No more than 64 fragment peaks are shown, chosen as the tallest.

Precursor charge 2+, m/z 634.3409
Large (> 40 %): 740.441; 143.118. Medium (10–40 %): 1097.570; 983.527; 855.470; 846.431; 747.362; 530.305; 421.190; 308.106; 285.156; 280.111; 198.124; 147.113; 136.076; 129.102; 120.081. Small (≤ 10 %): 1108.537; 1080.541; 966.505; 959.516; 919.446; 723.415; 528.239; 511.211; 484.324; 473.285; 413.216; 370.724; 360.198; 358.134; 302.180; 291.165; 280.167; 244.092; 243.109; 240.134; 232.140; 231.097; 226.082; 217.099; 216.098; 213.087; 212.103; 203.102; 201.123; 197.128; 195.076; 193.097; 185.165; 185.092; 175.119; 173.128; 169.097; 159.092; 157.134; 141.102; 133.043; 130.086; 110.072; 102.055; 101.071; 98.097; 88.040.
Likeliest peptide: (cam)-INQDPLGIQGR - highly likely, 85%
Theoretical neutral mass: 1266.6680 Da | Matched intensity: 53% | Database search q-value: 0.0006 | Source protein: Alpha-N-acetylgalactosaminidase (Naga, Q9QWR8) | Residues: 305-315 | Precursor neutral mass: 1266.667 Da
Peak annotations: y1 at 175.12; y2 at 232.14; y3 at 360.20; y4 at 473.29; y5 at 530.31; y7 at 740.44; y7^2 at 370.72; y8 at 855.47; y9 at 983.53; y10 at 1097.57; b2 at 285.16; b3 at 413.22; b4 at 528.24; y7-NH3 at 723.42; y9-NH3 at 966.51; y10-NH3 at 1080.54; b4-NH3 at 511.21; a1 at 143.12; internal DP-CO at 185.09; internal DP at 213.09; internal QD-CO at 216.10; internal NQ at 243.11; internal QD at 244.09; internal NQD at 358.13; immonium D at 88.04; immonium Q at 101.07

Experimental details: Source organism: Mus musculus. Recorded for this sample: strain: NOD; material: pancreatic islets. Cleavage enzyme: trypsin. The spectra were recorded on timsTOF. Where isotope peaks gave a fragment's charge, it was converted to its singly charged m/z.